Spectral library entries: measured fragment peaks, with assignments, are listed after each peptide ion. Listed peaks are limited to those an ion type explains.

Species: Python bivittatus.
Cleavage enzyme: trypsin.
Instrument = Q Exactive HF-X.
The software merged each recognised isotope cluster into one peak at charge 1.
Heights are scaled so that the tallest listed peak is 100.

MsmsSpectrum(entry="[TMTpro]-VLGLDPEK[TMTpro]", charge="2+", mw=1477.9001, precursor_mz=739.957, ions=[(305.214,15,"tag ion"),(376.288,16,"a1"),(399.224,2,"internal-LGLD"),(404.283,42,"b1"),(451.320,22,"y1"),(489.371,1,"a2"),(517.367,17,"b2"),(574.388,12,"b3"),(580.363,5,"y2"),(659.406,2,"y3-H2O"),(659.477,4,"a4"),(677.415,100,"y3"),(687.472,10,"b4"),(792.443,10,"y4"),(802.500,65,"b5"),(905.527,2,"y5"),(962.548,9,"y6"),(1028.595,3,"b7"),(1075.632,11,"y7"),(1478.907,50,"parent")])
Estimated confidence: 99%

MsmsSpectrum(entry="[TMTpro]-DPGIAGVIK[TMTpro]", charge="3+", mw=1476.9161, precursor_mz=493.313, ions=[(157.097,2,"internal-GV"),(228.134,4,"internal-AGV"),(305.214,7,"tag ion"),(420.241,45,"b1"),(451.320,80,"y1"),(517.294,2,"b2"),(546.320,2,"a3"),(556.304,2,"b3-H2O"),(564.404,68,"y2"),(574.316,100,"b3"),(659.404,16,"a4"),(663.471,4,"y3"),(669.388,1,"b4-H2O"),(687.399,50,"b4"),(720.494,12,"y4"),(758.436,10,"b5"),(791.530,5,"y5"),(815.458,21,"b6"),(914.527,1,"b7")])
Estimated confidence: 99%